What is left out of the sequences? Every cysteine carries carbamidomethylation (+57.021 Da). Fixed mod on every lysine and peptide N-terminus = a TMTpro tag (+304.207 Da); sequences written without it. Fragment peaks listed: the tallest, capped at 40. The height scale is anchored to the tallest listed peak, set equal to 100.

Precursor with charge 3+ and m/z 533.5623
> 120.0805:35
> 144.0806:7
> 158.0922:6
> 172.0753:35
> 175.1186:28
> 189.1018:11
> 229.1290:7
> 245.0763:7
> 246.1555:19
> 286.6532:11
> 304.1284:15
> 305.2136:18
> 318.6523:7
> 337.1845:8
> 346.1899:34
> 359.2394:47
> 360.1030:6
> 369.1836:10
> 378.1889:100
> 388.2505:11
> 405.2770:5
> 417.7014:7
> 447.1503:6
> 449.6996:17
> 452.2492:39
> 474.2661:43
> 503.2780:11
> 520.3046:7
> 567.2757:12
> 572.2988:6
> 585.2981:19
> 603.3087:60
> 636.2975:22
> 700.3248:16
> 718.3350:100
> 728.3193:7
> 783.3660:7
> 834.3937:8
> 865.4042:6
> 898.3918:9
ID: M(+15.99)DS(+79.97)FDEDLAR
Estimated confidence: almost certain
Modifications: oxidation on M1 and phosphorylation on S3 | Formula: C57[13C]7H101N14[15N]2O27PS | Calculated mass: 1597.6656 Da | Explained intensity: 62% | Cleavages seen: 9 of 9 | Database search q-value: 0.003 | Protein match: Thyroid hormone receptor-associated protein 3 (THRAP3, Q9Y2W1) | Protein positions: 573-582 | Taxon: Homo sapiens
Peaks accounted for: 175.1186 is y1+ +R; 246.1555 is y2+ +A; 359.2394 is y3+ +L; 474.2661 is y4+ +D; 603.3087 is y5+ +E; 718.3350 is y6+ +D; 865.4042 is y7+ +F; 452.2492 is b1+ +M(+15.99); 567.2757 is b2+ +D; 158.0922 is y1-NH3+; 229.1290 is y2-NH3+; 585.2981 is y5-H2O+; 700.3248 is y6-H2O+; 503.2780 is b2-CH4SO+; 636.2975 is b3-H3PO4+; 783.3660 is b4-H3PO4+; 898.3918 is b5-H3PO4+; 245.0763 is DE internal; 360.1030 is DED internal; 120.0805 is immonium F; 305.2136 is cleaved tag

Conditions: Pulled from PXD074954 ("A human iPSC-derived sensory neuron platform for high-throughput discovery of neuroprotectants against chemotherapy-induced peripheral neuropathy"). Taxon: Homo sapiens. Experimental condition: run type: fraction series; extract: Fe-NTA phosphopeptide enrichment; fraction: 5. Protein cleavage by trypsin. Note that the data were acquired on Orbitrap Ascend with HCD fragmentation.